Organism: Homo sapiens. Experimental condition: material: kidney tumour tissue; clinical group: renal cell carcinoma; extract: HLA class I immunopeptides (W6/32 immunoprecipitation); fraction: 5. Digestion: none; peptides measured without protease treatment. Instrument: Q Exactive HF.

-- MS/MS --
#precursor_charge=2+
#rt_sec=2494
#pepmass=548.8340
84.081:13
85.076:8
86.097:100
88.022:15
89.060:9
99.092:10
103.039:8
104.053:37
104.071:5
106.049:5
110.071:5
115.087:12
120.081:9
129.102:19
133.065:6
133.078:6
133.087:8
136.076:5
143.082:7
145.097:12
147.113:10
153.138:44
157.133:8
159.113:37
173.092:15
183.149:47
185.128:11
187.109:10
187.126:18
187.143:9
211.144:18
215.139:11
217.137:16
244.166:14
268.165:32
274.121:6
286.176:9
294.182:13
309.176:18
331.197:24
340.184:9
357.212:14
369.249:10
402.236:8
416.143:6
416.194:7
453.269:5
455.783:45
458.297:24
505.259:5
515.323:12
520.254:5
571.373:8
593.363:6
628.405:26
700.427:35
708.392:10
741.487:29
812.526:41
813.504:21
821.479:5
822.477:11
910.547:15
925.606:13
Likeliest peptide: SVPIEIPTIK
ID confidence: secure, 99%
Elemental formula: C51H89N11O15
Share of listed intensity explained: 34%
Bond coverage: 6 of 9
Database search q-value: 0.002
Peak labels: [(84.081, "imm. K-NH3"), (86.097, "imm. L/I"), (129.102, "y1-H2O+"), (147.113, "y1+"), (159.113, "a2+"), (187.109, "b2+"), (340.184, "int. PIE"), (453.269, "int. PIEI"), (455.783, "y8++"), (458.297, "y4+"), (571.373, "y5+"), (700.427, "y6+"), (813.504, "y7+"), (910.547, "y8+")]